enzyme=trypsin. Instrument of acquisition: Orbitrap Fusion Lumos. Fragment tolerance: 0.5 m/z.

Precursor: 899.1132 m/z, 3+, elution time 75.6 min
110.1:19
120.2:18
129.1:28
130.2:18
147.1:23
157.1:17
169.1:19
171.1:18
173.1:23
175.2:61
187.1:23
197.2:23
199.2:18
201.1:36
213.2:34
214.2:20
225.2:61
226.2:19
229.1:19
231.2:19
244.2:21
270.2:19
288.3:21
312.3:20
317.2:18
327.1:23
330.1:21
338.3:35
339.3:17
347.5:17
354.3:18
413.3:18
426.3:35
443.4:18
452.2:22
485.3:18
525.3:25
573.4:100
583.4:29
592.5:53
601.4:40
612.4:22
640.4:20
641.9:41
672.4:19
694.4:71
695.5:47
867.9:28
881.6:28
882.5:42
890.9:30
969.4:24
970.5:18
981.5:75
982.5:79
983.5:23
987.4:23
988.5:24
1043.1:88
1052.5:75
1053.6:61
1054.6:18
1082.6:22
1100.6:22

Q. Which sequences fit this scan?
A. SHINFDDGTITVETIAGTEPTAHLR
Chance of being right: 0.99

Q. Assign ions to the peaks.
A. 981.5 -> y_9, 1052.5 -> y_10, 694.4 -> y_6, 225.2 -> b_2, 1053.6 -> y_10 isotope, 175.2 -> y_1, 641.9 -> b_12-H2O++, 601.4 -> b_11++, 338.3 -> b_3, 213.2 -> y_3++, 583.4 -> y_11++, 969.4 -> b_9-H2O, 197.2 -> a_2, 987.4 -> b_9, 1082.6 -> b_10-H2O, 452.2 -> b_4, 1100.6 -> b_10 or b_21++, 288.3 -> y_2, 110.1 -> imm. H, 270.2 -> y_2-H2O, 120.2 -> imm. F, 970.5 -> b_9-H2O isotope, 157.1 -> y_1-H2O

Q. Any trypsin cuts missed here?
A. No, none.

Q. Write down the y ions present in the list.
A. y1, y2, y3, y6, y9, y10 and y11.